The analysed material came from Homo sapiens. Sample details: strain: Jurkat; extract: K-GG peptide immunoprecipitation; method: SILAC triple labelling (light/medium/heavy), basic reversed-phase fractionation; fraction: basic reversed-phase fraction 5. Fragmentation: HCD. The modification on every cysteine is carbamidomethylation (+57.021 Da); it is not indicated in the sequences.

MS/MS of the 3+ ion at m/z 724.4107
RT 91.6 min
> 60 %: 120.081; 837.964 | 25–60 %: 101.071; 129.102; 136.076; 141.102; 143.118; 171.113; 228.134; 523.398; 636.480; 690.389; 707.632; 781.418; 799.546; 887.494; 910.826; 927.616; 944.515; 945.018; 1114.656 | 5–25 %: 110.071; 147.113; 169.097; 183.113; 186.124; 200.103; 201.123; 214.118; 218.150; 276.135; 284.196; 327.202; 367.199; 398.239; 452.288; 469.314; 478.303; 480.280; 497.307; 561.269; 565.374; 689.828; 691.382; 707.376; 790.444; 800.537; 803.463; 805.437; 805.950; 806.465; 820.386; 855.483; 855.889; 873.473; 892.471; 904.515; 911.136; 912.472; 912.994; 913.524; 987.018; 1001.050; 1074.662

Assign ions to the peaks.
147.113 (y1), 218.150 (y2), 478.303 (y4), 690.389 (y6), 803.463 (y7), 904.515 (y8), 1114.656 (y10), 781.418 (y14^2), 837.964 (y15^2), 887.494 (y16^2), 944.515 (y17^2), 1001.050 (y18^2), 171.113 (b2), 284.196 (b3), 398.239 (b4), 497.307 (b5), 129.102 (y1-18), 201.123 (y2-17), 480.280 (b5-17), 912.472 (b17-17^2), 143.118 (a2), 469.314 (a5), 186.124 (internal NV-28), 214.118 (internal NV), 228.134 (internal LN), 327.202 (internal LNV), 120.081 (Imm-F), 945.018 (y17^2 iso1)

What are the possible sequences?
GLLNVIGM(ox)DKPLTLPDFLAK - very strong, 99%

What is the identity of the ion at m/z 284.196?
m/z 284.196: b3, the first 3 residues (GLL), charge 1+.

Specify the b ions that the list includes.
b2, b3, b4 and b5.